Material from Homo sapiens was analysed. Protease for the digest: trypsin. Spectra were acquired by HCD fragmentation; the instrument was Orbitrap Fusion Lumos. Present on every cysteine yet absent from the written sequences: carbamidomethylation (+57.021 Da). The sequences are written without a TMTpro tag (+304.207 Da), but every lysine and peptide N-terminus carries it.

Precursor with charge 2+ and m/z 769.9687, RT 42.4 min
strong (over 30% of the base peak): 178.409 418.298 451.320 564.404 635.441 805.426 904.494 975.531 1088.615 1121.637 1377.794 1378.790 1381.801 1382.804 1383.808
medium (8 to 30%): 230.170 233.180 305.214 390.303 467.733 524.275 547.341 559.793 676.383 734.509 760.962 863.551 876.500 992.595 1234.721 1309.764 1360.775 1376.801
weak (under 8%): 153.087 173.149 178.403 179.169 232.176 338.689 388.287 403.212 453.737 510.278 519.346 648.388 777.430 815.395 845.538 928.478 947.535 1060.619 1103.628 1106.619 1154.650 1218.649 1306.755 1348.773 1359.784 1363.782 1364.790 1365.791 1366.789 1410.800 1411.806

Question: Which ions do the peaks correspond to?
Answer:
451.320 → y1 +K
564.404 → y2 +L
635.441 → y3 +A
734.509 → y4 +V
863.551 → y5 +E
992.595 → y6 +E
1121.637 → y7 +E
418.298 → b1 +L
547.341 → b2 +E
676.383 → b3 +E
805.426 → b4 +E
904.494 → b5 +V
975.531 → b6 +A
1088.615 → b7 +L
845.538 → y5-H2O
1103.628 → y7-H2O
390.303 → a1
519.346 → a2
648.388 → a3
777.430 → a4
876.500 → a5
947.535 → a6
1060.619 → a7
760.962 → prec-H2O^2
305.214 → whole tag

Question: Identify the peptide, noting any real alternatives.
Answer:
1) LEEEVALK (prob. 99%)